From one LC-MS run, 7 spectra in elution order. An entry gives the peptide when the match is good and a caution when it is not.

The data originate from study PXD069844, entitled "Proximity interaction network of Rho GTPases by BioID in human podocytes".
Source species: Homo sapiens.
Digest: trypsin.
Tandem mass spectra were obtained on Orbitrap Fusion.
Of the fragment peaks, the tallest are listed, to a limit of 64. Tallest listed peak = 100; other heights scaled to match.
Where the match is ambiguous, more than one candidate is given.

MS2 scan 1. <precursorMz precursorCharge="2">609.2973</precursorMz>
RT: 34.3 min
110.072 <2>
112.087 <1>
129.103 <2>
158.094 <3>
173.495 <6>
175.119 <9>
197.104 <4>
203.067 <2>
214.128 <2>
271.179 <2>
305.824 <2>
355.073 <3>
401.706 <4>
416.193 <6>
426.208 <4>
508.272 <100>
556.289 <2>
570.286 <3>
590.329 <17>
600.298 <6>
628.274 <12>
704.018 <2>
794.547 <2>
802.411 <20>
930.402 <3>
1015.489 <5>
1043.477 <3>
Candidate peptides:
- SDGRPDSGGTLR - 90%
Monoisotopic mass: 1216.5796 Da
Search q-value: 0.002
Source protein: Afadin (AFDN, P55196)
Fragment ions: y10++ (508.272), y8 (802.411), y6 (590.329), b6 (628.274), y1 (175.119), precursor-H2O++ (600.298), b4 (416.193), a11 (1015.489), y8++ (401.706), b10 (930.402), y1-NH3 (158.094), b11 (1043.477), b2 (203.067), y2-NH3 (271.179), immonium R-NH3 (112.087)

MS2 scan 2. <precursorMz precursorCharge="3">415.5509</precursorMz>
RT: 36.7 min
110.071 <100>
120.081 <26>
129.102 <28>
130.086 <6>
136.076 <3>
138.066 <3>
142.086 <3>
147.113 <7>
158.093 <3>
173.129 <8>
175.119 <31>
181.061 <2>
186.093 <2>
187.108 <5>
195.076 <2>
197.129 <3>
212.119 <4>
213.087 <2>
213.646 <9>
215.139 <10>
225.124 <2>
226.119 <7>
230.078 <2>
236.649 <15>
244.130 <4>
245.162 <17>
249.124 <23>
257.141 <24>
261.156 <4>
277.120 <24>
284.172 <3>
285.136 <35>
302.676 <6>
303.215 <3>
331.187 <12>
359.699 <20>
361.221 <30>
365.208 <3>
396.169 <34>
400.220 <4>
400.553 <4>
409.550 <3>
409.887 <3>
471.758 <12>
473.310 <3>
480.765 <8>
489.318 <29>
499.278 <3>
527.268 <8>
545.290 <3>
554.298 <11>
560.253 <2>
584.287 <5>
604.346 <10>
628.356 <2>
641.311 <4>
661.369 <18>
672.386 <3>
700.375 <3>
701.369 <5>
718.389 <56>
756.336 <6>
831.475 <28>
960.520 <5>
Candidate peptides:
- HFELGGDKK[+58.0055]R - 40%
- HFELGGDK[+58.0055]KR - 30%
These differ only in where the modification sits.
Fragment ions (top candidate): immonium H (110.071), y6 (718.389), b2 (285.136), b3-H2O (396.169), y1 (175.119), y2 (361.221), y3 (489.318), y7 (831.475), immonium F (120.081), a2 (257.141), internal FE (277.120), internal FE-CO (249.124), y6++ (359.699), y5 (661.369), y3++ (245.162), y3-NH3++ (236.649), y8-H2O++ (471.758), y5++ (331.187), y9++ (554.298), y4 (604.346), b4 (527.268), y8++ (480.765), y4++ (302.676), b7 (756.336), y8 (960.520), b5 (584.287), y6-NH3 (701.369), b6 (641.311), internal DK (244.130), precursor-H2O+++ M+1 (409.887), precursor-H2O+++ (409.550), y9-H2O++ (545.290), y6-H2O (700.375), y1-NH3 (158.093), internal GGD (230.078)

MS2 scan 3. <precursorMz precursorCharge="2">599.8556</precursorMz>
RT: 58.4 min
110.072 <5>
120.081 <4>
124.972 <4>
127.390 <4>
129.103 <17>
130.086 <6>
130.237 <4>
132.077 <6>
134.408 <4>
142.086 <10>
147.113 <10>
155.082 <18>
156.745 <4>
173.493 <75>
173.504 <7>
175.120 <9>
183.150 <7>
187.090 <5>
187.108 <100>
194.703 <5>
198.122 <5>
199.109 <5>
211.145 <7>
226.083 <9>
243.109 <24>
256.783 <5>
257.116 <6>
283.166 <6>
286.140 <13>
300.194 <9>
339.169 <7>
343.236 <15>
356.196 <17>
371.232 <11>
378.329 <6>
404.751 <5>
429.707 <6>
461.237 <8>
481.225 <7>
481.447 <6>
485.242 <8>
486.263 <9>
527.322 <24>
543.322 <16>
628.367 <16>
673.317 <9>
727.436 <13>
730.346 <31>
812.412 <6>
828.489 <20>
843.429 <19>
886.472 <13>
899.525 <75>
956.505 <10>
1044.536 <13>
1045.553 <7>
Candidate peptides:
- LK[+58.0055]ATVTPSPVK - 75%
Fragment ions: y9 (899.525), y5 (527.322), y8 (828.489), y1-H2O (129.103), y6 (628.367), y10++ (543.322), y3 (343.236), internal TPS (286.140), y7 (727.436), b3 (371.232), y1 (147.113), b2 (300.194), b2-NH3 (283.166), y1-NH3 (130.086)

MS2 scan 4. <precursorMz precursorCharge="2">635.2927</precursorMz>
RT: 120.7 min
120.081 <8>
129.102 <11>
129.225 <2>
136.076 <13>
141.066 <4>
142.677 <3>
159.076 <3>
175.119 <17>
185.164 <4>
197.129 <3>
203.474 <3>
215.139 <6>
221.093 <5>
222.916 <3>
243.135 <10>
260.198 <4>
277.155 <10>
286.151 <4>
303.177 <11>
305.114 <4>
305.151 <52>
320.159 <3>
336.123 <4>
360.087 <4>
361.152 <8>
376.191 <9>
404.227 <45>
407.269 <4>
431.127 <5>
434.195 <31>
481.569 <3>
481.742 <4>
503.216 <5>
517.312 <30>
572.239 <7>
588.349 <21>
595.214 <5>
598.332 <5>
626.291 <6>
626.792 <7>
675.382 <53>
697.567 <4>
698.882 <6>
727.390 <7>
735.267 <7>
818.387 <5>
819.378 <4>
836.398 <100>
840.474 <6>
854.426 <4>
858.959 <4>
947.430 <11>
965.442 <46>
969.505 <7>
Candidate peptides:
- [+27.9949]-YLEC[+58.0055]SALTQR - 90%
Monoisotopic mass: 1268.5707 Da
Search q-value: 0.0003
Fragment ions: y7 (836.398), y6 (675.382), b2 (305.151), y8 (965.442), y3 (404.227), b3 (434.195), y4 (517.312), y5 (588.349), y1 (175.119), immonium Y (136.076), y8-H2O (947.430), y2 (303.177), internal LE (243.135), a2 (277.155), precursor-H2O++ M+1 (626.792), b6-H2O (735.267), internal LT (215.139), precursor-H2O++ (626.291), y7-H2O (818.387), b4 (595.214), y2-NH3 (286.151), y7-NH3 (819.378), internal SA-H2O (141.066), internal SA (159.076), internal LT-H2O (197.129)

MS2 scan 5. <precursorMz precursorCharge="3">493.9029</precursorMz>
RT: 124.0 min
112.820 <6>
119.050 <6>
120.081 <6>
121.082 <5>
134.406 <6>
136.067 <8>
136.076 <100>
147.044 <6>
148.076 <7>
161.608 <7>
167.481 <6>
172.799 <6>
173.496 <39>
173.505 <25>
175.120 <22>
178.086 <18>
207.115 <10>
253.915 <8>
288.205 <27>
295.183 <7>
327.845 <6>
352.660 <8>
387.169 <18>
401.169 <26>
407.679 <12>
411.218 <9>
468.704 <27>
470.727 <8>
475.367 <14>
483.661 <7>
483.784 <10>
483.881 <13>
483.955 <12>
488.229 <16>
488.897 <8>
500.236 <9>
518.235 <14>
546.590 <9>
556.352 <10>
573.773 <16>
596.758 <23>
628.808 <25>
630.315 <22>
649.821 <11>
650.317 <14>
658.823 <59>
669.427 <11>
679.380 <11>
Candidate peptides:
- YGLFPANYVELR with a calcium ion in place of two protons (+37.947 Da) (unlocalised) - 90%
Source protein: Src substrate cortactin (CTTN, Q14247)
Fragment ions: immonium Y (136.076), y11++ (658.823), y2 (288.205), y10++ (630.315), y1 (175.120), precursor-NH3+++ (488.229), y9++ (573.773), y11-NH3++ (650.317), y6-NH3++ (407.679), y11-H2O++ (649.821), y8++ (500.236), immonium F (120.081)

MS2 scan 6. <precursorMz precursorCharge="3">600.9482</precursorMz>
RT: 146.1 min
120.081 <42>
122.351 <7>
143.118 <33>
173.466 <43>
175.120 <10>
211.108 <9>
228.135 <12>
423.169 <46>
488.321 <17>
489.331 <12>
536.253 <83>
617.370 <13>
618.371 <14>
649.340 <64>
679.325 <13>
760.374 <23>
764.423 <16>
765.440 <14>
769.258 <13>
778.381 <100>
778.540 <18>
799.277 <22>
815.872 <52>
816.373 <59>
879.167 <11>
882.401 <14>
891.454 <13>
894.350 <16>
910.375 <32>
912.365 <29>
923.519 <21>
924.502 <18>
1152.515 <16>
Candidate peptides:
- GLGTDEDSLIEIIC[+58.0055]SR plus a sodium ion in place of a proton (+21.982 Da), site not determined - 90%
Fragment ions: y6 (778.381), y4 (536.253), y5 (649.340), y14++ M+1 (816.373), y14++ (815.872), y3 (423.169), a2 (143.118), b9 (910.375), y6-H2O (760.374), b11 (1152.515), y7 (891.454), y11++ (679.325), b3 (228.135), y1 (175.120)

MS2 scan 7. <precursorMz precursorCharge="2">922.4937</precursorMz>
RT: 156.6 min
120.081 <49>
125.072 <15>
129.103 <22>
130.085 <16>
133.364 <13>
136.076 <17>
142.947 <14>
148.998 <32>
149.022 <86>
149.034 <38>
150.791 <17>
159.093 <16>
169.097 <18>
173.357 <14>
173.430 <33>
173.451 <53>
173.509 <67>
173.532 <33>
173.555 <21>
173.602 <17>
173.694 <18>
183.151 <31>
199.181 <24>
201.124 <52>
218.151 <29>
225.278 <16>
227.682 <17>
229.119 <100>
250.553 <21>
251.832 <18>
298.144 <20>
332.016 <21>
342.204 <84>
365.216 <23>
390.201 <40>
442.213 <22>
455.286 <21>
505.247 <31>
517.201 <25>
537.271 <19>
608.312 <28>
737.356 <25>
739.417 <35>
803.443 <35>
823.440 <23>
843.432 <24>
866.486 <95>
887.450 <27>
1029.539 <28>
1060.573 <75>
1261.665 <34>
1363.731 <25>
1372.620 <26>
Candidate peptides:
- DIILQSNPLLEAFGN[+0.9840]AK - 98%
Monoisotopic mass: 1842.9727 Da
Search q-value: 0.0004
Fragment ions: b2 (229.119), b3 (342.204), y10 (1060.573), a2 (201.124), immonium F (120.081), y4 (390.201), y12 (1261.665), y2 (218.151), y6 (608.312), y7 (737.356), y1-H2O (129.103), b4 (455.286), y5 (537.271), y1-NH3 (130.085)